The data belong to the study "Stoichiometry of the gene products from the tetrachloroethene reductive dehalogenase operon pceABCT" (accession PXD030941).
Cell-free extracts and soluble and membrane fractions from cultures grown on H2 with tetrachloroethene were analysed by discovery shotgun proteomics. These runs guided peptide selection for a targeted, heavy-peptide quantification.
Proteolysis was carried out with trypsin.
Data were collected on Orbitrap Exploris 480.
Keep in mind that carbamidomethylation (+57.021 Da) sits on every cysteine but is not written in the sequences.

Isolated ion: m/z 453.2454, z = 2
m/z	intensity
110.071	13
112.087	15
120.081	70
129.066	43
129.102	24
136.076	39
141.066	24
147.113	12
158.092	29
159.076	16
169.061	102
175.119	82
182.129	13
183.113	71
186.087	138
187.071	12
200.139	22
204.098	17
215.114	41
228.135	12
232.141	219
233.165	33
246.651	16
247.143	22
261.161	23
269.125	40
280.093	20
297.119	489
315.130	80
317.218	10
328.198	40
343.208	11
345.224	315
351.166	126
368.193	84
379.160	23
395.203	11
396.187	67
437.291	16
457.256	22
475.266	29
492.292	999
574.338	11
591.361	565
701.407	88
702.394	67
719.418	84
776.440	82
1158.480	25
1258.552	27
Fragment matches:
175.119  y1 +R
232.141  y2 +G
345.224  y3 +L
492.292  y4 +F
246.651  y4 2+
591.361  y5 +V
719.418  y6 +Q
776.440  y7 +G
187.071  b2 +EG
315.130  b3 +Q
158.092  y1-NH3
215.114  y2-NH3
328.198  y3-NH3
475.266  y4-NH3
574.338  y5-NH3
702.394  y6-NH3
169.061  b2-H2O
297.119  b3-H2O
396.187  b4-H2O
159.076  a2
186.087  int GQ
200.139  int QV-CO
228.135  int QV
233.165  int FL-CO
247.143  int VF
261.161  int FL
112.087  imm. R-NH3
120.081  imm. F
Top hit: EGQVFLGR
Reliability: 0.99
Theoretical neutral mass: 904.4767 Da
Explained intensity: 83%
Neutral mass: 904.476 Da